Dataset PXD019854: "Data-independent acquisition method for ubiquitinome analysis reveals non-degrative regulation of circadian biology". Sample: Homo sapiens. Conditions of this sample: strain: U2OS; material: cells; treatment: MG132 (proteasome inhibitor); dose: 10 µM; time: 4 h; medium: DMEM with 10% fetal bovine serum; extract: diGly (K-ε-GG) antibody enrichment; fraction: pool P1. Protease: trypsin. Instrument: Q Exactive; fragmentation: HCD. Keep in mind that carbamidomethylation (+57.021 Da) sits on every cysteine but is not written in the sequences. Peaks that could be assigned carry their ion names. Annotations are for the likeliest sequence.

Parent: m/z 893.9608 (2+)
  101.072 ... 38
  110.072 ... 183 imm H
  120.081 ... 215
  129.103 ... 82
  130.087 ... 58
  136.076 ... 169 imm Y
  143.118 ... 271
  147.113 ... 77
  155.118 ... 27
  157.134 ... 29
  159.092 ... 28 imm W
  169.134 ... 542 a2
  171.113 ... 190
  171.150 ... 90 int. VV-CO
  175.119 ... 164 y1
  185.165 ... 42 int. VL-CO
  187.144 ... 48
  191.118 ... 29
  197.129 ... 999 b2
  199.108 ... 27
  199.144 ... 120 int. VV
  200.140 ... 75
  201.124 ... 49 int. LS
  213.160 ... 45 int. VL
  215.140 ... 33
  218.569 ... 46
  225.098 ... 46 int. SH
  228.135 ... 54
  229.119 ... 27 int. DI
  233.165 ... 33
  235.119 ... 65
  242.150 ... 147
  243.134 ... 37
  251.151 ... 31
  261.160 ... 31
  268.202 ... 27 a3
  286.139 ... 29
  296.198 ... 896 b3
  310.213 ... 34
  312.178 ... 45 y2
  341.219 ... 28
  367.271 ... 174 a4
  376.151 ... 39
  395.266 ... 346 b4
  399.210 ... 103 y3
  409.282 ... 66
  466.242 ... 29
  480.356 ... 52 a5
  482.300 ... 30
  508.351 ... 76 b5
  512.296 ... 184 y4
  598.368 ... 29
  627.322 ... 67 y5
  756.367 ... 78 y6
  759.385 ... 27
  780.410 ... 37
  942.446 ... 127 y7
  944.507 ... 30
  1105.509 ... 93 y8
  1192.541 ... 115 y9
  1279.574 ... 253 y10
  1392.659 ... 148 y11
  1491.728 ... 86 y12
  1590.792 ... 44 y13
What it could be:
  PVVVLSSYWEDISHR, 99%
Chemical formula: C82H123N21O24
Theoretical neutral mass: 1785.9050 Da
Error: +1.2 ppm
Cleavages seen: 13 of 14
Protein match: Dysferlin (DYSF, O75923)
Neutral mass: 1785.907 Da